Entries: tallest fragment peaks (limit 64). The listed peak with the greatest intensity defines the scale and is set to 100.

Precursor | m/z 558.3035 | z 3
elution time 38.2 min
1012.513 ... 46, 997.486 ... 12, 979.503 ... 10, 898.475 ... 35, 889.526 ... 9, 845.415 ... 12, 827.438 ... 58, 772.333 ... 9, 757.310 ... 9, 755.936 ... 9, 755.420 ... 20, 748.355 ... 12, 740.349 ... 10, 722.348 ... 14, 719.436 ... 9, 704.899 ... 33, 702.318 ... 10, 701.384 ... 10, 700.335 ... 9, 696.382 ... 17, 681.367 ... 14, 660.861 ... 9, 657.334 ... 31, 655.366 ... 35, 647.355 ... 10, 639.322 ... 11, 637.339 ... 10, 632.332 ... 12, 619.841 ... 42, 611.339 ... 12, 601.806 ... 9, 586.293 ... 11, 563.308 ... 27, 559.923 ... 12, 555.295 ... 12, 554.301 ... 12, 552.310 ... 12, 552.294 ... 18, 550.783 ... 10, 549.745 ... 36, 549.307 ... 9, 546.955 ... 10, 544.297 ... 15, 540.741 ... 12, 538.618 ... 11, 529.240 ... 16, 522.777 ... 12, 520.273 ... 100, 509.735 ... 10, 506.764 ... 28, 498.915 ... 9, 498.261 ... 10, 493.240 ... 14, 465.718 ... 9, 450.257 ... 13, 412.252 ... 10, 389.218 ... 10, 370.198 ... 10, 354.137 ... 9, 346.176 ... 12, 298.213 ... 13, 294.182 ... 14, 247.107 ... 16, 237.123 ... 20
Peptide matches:
1. YTVALLNAGLHPEFK - firm, 99%
Precursor mass error: -5.8 ppm; Share of listed intensity explained: 57%; Cleavages seen: 11 of 14; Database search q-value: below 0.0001; Observed mass: 1671.889 Da
Identified fragments: [(237.123, "a2"), (247.107, "b2-H2O"), (294.182, "y2"), (298.213, "int. ALL"), (346.176, "b3-H2O"), (412.252, "int. ALLN"), (506.764, "y9++"), (520.273, "y4"), (552.310, "prec-H2O+++"), (554.301, "y10-H2O++"), (563.308, "y10++"), (611.339, "y11-NH3++"), (619.841, "y11++"), (639.322, "y5-H2O"), (655.366, "y12++"), (657.334, "y5"), (681.367, "b13-H2O++"), (696.382, "y13-NH3++"), (704.899, "y13++"), (755.420, "y14++"), (827.438, "y7"), (898.475, "y8"), (1012.513, "y9")]

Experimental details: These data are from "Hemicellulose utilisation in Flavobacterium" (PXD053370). Organism of origin: Flavobacterium sp. F52. Sample conditions: strain: DSM2064 (UW101); material: whole cells; medium: minimal A medium with glucose. The peptides result from digestion with trypsin. Instrument = Orbitrap Fusion.